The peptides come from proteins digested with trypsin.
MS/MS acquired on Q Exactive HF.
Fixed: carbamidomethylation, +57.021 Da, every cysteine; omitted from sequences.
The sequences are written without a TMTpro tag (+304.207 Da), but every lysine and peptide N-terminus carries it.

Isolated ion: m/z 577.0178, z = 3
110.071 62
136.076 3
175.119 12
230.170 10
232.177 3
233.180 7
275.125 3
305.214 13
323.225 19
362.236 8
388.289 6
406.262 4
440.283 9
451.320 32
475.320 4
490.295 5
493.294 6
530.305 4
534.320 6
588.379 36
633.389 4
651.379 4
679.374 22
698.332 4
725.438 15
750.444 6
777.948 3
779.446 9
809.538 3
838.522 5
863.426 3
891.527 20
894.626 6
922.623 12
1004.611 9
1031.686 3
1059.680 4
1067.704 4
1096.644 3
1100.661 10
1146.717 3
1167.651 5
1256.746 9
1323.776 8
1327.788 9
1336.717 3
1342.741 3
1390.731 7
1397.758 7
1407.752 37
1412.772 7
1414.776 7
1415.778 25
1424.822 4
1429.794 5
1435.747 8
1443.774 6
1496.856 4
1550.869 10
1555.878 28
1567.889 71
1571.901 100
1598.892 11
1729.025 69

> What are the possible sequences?
  STWVILHHK: firm

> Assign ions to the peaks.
[(451.32, "y1"), (588.38, "y2"), (725.44, "y3"), (838.52, "y4"), (493.29, "b2"), (679.37, "b3"), (891.53, "b5"), (1004.61, "b6"), (651.38, "a3"), (110.07, "immonium H"), (305.21, "whole tag")]

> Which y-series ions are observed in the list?
y1, y2, y3 and y4.

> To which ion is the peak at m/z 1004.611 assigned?
m/z 1004.611: b6, the first 6 residues (STWVIL), charge 1+.

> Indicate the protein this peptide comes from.
Cytochrome b5 (Cyb5a, P00173), residues 25 to 33 (not unique: other genes encoding it, 1).